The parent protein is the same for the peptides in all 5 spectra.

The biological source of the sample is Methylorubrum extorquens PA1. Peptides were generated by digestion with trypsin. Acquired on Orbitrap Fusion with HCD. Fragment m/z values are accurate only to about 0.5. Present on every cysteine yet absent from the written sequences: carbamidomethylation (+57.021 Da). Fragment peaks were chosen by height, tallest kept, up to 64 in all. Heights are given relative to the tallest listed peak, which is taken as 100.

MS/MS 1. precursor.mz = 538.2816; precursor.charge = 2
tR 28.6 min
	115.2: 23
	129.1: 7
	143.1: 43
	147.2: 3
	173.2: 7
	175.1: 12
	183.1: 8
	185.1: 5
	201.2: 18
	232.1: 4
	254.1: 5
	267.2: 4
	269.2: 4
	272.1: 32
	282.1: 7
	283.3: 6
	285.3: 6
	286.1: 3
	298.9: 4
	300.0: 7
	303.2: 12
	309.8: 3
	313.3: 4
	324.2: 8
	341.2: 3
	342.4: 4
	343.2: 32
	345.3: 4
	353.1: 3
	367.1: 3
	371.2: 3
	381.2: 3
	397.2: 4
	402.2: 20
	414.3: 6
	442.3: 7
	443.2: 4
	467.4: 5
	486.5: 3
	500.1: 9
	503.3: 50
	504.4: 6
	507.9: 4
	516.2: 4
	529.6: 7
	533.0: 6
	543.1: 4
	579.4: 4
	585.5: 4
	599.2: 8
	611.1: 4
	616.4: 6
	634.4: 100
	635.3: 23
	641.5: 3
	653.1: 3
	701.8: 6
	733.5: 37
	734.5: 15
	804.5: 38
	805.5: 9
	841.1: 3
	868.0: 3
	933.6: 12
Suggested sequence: AAEAVMTVQR (confidence 99%)
Annotation:
a2 115.2
b2 143.1
y1 175.1
b3-H2O 254.1
b3 272.1
y2-H2O 285.3
y2 303.2
b4 343.2
y3 402.2
a5 414.3
b5 442.3
y4 503.3
y4 13C 504.4
y5-H2O 616.4
y5 634.4
y5 13C 635.3
y6 733.5
y6 13C 734.5
y7 804.5
y7 13C 805.5
y8 933.6

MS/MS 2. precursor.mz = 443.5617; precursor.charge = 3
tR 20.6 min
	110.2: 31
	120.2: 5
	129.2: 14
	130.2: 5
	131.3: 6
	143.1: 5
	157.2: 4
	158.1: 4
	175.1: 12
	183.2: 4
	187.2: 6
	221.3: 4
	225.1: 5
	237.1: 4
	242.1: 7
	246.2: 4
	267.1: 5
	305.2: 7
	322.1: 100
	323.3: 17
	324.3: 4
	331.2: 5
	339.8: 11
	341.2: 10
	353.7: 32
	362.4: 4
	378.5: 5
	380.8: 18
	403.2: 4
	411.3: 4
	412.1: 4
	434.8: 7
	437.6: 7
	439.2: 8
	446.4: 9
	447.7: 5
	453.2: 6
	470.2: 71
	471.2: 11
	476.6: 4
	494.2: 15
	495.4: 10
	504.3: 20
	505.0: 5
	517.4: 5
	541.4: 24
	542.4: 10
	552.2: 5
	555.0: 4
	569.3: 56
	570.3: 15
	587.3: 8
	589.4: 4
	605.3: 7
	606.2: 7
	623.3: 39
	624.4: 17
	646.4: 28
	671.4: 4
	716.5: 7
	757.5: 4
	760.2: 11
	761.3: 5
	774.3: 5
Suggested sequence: RIAEVHEGDFR (confidence 99%)
Annotation:
imm H 110.2
imm F 120.2
a1 129.2
y1-NH3 158.1
y1 175.1
y2-NH3 305.2
y2 322.1
b3 341.2
b6++ 353.7
y6++ 380.8
b4-NH3 453.2
b4 470.2
b4 13C 471.2
y4 494.2
b9++ 504.3
b5 569.3
b5 13C 570.3
y5 623.3
y5 13C 624.4
y6 760.2
y6 13C 761.3

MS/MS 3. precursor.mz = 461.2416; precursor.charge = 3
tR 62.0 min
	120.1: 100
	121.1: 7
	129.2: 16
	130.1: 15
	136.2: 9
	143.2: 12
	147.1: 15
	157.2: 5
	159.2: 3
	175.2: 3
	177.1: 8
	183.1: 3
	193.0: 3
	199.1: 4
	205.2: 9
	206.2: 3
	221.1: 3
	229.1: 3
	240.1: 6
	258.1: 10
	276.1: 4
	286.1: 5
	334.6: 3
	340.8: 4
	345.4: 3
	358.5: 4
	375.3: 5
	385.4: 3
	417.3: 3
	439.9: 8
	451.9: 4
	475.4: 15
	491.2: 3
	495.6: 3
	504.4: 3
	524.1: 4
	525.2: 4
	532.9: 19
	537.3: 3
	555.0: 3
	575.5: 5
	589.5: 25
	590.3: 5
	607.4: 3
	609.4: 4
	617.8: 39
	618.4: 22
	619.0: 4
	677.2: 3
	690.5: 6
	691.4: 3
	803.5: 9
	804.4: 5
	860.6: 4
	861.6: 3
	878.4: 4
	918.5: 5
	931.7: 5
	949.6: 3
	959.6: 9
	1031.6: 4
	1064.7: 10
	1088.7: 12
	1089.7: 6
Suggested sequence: FGLDAFRAEVEK (confidence 99%)
Annotation:
imm F 120.1
y1-H2O 129.2
y1 147.1
a2 177.1
b2 205.2
y2-H2O 258.1
y2 276.1
y3 375.3
y8++ 475.4
y9++ 532.9
y5 575.5
y10++ 589.5
y11++ 617.8
y8 949.6
y9 1064.7
b10-H2O 1088.7
b10-H2O 13C 1089.7

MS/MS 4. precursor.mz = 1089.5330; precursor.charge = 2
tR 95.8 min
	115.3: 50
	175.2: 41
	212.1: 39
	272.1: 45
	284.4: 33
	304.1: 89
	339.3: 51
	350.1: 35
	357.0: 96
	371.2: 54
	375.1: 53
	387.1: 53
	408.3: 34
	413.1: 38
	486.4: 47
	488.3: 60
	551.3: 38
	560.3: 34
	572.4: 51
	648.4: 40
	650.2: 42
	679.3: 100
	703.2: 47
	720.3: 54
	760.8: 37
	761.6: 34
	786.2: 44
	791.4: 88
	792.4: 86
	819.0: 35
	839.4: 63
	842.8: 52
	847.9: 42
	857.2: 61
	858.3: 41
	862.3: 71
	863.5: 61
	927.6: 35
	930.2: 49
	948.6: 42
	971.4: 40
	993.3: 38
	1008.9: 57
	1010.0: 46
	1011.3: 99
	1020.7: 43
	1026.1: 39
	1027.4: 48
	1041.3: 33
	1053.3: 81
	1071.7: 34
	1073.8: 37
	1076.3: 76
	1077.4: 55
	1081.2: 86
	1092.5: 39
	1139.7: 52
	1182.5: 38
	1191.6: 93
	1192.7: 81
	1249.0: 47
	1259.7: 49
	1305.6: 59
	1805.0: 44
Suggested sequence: TMAAIDSALLDTIAACGDVNR (confidence 99%)
Annotation:
y1 175.2
b3 304.1
b4 375.1
b5 488.3
y5 560.3
y6 720.3
y7 791.4
y8 862.3
y10 1076.3
y10 13C 1077.4
y11 1191.6
y11 13C 1192.7

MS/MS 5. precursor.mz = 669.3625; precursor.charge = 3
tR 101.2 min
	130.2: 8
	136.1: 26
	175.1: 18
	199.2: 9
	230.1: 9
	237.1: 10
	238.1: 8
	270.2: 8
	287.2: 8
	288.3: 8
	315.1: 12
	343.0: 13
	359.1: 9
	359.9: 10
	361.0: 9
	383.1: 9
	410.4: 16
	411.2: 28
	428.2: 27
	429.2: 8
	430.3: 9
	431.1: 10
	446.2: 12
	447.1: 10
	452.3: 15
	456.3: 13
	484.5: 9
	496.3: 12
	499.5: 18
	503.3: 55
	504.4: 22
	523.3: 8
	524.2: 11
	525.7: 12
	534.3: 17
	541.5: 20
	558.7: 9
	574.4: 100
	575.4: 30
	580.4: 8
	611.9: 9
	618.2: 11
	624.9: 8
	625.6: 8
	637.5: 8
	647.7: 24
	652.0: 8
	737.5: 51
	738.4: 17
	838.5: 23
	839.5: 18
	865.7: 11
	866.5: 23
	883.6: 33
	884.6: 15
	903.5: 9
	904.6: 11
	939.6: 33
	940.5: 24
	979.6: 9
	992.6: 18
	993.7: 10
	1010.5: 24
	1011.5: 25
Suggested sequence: QWLILDNIATTYAGSALR (confidence 99%)
Annotation:
imm Y 136.1
y1 175.1
y2-H2O 270.2
a2 287.2
y2 288.3
b2 315.1
b3-NH3 411.2
b3 428.2
b3 13C 429.2
y4 446.2
y5 503.3
y5 13C 504.4
b9++ 534.3
b4 541.5
y6 574.4
y6 13C 575.4
y7 737.5
y7 13C 738.4
y8 838.5
b7-NH3 866.5
b7 883.6
b7 13C 884.6
y9 or y17++ 939.6
y10 1010.5

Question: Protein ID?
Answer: Sulfite reductase [NADPH] hemoprotein beta-component (cysI, A9W4X6).

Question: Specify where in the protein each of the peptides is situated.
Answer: QWLILDNIATTYAGSALR (125-142), TMAAIDSALLDTIAACGDVNR (162-182), AAEAVMTVQR (319-328), FGLDAFRAEVEK (348-359), RIAEVHEGDFR (416-426).

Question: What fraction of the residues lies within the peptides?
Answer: They account for 72 of the protein's 612 residues (12%).